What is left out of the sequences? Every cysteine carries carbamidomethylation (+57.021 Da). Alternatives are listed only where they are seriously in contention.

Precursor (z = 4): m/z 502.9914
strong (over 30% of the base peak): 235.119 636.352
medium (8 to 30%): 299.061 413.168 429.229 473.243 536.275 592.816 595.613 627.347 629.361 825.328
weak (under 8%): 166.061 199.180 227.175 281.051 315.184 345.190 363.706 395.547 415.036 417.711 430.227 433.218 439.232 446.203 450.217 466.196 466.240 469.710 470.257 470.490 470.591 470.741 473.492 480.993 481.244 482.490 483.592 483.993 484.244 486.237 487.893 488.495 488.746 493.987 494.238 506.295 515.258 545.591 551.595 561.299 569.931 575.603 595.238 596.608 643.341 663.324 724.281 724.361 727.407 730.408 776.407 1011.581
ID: RAEVGKDESVITEEM(ox)N(deam)GK
Reliability: 70%
Marked peaks:
ion	m/z
b11³⁺	395.547
y7²⁺	413.168
b12³⁺	429.229
b4-NH3	439.232
y4	466.196
y8²⁺	469.710
b14³⁺	515.258
b10²⁺	536.275
y15³⁺	551.595
b11²⁺	592.816
y5	595.238
b12²⁺	643.341
y6	724.281
y7	825.328

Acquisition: The origin of the sample is Mus musculus. The sample: material: hippocampal synaptosomes; treatment: DSSO cross-linking. Digestion of the proteins employed trypsin. Instrument: LTQ Orbitrap; fragmentation: CID.